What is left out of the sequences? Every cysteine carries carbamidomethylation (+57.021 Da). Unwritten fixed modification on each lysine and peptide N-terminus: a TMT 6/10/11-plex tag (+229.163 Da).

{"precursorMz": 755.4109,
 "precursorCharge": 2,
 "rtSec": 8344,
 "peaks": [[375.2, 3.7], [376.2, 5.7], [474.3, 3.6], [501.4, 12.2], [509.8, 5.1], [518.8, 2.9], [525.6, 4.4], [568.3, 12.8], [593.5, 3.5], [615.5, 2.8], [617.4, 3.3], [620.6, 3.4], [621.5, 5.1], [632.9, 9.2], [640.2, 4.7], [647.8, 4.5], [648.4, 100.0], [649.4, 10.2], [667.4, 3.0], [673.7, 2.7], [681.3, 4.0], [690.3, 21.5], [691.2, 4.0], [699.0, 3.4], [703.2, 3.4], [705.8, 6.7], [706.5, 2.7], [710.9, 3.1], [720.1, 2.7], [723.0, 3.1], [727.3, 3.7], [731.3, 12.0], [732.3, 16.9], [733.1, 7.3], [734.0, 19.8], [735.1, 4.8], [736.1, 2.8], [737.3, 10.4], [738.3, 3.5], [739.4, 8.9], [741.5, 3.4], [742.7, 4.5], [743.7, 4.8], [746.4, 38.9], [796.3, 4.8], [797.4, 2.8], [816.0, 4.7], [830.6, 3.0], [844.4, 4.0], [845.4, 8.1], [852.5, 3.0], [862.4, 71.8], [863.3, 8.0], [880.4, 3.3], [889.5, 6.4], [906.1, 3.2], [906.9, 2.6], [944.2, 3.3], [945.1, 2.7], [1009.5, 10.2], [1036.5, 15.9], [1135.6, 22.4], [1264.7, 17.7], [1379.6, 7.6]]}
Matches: {"TGLFPGSFVENI": 0.99}
Mods: only the fixed ones
Molecular formula: C68[13C]4H109N14[15N]O20
Calculated monoisotopic mass: 1508.8078 Da
Precursor mass error: -0.4 ppm
Intensity explained: 59%
Backbone bonds with an ion: 6 of 11
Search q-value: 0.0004
Source protein: E3 ubiquitin-protein ligase SH3RF1 (SH3RF1, Q7Z6J0)
Protein's organism: Homo sapiens
Residues the ladder does not order: T1-L3, P5-S7, N11-I12
Fragment matches: 375.2 (y3), 474.3 (y4), 501.4 (b3), 648.4 (b4), 649.4 (b4 iso1), 690.3 (y6-18), 691.2 (y6-18 iso1), 746.4 (parent-18^2), 844.4 (y8-18), 845.4 (y8-17), 862.4 (y8), 863.3 (y8 iso1), 889.5 (b7), 1009.5 (y9), 1036.5 (b8), 1135.6 (b9), 1264.7 (b10)

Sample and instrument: The specimen is from Homo sapiens. Recorded for this sample: fraction: 17. The proteins were cleaved with trypsin. Acquisition details: instrument Orbitrap Fusion Lumos, fragmentation CID. Expect fragment mass errors of up to 0.5 m/z.